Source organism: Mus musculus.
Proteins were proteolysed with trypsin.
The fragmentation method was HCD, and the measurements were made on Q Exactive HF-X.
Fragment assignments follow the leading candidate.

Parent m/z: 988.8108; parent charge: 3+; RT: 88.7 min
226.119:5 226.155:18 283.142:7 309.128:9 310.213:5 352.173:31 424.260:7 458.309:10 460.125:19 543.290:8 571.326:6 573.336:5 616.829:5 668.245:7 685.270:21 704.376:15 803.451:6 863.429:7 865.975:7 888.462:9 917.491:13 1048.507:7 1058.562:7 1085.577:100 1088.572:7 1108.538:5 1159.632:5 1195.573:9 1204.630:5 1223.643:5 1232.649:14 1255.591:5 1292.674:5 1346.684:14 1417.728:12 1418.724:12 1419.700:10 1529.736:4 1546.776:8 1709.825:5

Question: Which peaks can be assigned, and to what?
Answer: 226.155 = int(PK); 283.142 = int(PAN); 309.128 = b3; 310.213 = int(PVL); 458.309 = y4; 460.125 = b4; 543.290 = y10^2+; 571.326 = int(PVLNF); 573.336 = y5; 616.829 = y11^2+; 668.245 = b6-17; 685.270 = b6; 704.376 = y6; 803.451 = y7; 917.491 = y8; 1085.577 = y10; 1108.538 = b10; 1204.630 = y21^2+; 1232.649 = y11; 1255.591 = b11; 1346.684 = y12; 1417.728 = y13; 1418.724 = y13 iso1; 1529.736 = y14-17; 1546.776 = y14; 1709.825 = y15

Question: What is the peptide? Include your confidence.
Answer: GHNC[+47.9847]PKPVLNFYEANFPANVMDVIAR
Assignment confidence: 85%

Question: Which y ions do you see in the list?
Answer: y4, y5, y6, y7, y8, y10, y11, y12, y13, y14, y15 and y21.

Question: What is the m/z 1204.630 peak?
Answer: The ion observed at m/z 1204.630 is y21^2+. It represents the last 21 residues (KPVLNFYEANFPANVMDVIAR), charge 2+.

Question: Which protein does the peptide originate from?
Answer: Probable ATP-dependent RNA helicase DDX5 (Ddx5, Q61656), residues 86 to 111 (not unique: other genes encoding it, 1).